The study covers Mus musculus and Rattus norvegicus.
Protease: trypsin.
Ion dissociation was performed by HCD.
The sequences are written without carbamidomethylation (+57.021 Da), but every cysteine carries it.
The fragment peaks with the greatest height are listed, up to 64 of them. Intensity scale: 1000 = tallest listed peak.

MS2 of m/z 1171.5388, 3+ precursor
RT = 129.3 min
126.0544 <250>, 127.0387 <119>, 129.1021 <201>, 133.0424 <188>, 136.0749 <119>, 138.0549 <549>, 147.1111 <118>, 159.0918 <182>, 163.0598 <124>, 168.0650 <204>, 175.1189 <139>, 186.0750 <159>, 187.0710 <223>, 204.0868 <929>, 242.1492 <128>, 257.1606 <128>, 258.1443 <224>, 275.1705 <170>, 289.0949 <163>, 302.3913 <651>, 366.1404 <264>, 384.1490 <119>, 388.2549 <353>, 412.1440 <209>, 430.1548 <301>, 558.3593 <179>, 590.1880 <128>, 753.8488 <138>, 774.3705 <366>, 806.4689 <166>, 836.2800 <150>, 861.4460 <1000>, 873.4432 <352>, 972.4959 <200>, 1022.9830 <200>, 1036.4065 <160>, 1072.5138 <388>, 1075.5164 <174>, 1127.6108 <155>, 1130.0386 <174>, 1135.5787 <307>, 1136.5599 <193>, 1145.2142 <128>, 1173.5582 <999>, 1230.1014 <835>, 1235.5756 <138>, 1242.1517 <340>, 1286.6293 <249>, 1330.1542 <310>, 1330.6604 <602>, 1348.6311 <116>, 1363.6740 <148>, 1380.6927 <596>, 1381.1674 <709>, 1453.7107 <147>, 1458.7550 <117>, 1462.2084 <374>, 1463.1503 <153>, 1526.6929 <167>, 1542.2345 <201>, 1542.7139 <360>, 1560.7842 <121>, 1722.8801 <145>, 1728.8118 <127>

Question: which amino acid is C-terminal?
Residue: lysine (K).

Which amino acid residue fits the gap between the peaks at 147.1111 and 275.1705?
Here the gap is 128.0594, a match for glutamine (Q) with its residue mass of 128.0586.

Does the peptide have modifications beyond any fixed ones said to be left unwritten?
No, there is none to report.

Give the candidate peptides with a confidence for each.
DGEGACYTSLISDVCYPPREDSAYFTGILQK
Est. probability: 0.99
Other contenders: -

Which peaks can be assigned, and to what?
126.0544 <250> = none, 127.0387 <119> = none, 129.1021 <201> = y1-18, 133.0424 <188> = imm(C(cam)), 136.0749 <119> = imm(Y), 138.0549 <549> = none, 147.1111 <118> = y1, 159.0918 <182> = none, 163.0598 <124> = none, 168.0650 <204> = none, 175.1189 <139> = none, 186.0750 <159> = none, 187.0710 <223> = internal GE, 204.0868 <929> = none, 242.1492 <128> = internal LQ, 257.1606 <128> = y2-18, 258.1443 <224> = y2-17, 275.1705 <170> = y2, 289.0949 <163> = internal GAC, 302.3913 <651> = none, 366.1404 <264> = none, 384.1490 <119> = none, 388.2549 <353> = y3, 412.1440 <209> = b5-18, 430.1548 <301> = b5, 558.3593 <179> = y5, 590.1880 <128> = b6, 753.8488 <138> = none, 774.3705 <366> = none, 806.4689 <166> = y7, 836.2800 <150> = b8-18, 861.4460 <1000> = y15(2+), 873.4432 <352> = none, 972.4959 <200> = none, 1022.9830 <200> = y17(2+), 1036.4065 <160> = b10-18, 1072.5138 <388> = y18(2+), 1075.5164 <174> = none, 1127.6108 <155> = y10, 1130.0386 <174> = y19(2+), 1135.5787 <307> = none, 1136.5599 <193> = none, 1145.2142 <128> = none, 1173.5582 <999> = y20(2+), 1230.1014 <835> = y21(2+), 1235.5756 <138> = none, 1242.1517 <340> = none, 1286.6293 <249> = y22(2+), 1330.1542 <310> = y23(2+), 1330.6604 <602> = y23(2+) 13C, 1348.6311 <116> = none, 1363.6740 <148> = none, 1380.6927 <596> = y24(2+), 1381.1674 <709> = none, 1453.7107 <147> = y25-17(2+), 1458.7550 <117> = none, 1462.2084 <374> = y25(2+), 1463.1503 <153> = none, 1526.6929 <167> = none, 1542.2345 <201> = y26(2+), 1542.7139 <360> = y26(2+) 13C, 1560.7842 <121> = none, 1722.8801 <145> = none, 1728.8118 <127> = none

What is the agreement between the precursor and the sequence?
The m/z calculates to 1171.5377, so the error is +1.0 ppm.

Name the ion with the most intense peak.
For m/z 861.4460, the assignment is y15(2+): the last 15 residues (PPREDSAYFTGILQK), charge 2+.

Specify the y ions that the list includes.
y1, y2, y3, y5, y7, y10, y15, y17, y18, y19, y20, y21, y22, y23, y24, y25 and y26.

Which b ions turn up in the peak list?
b5 and b6.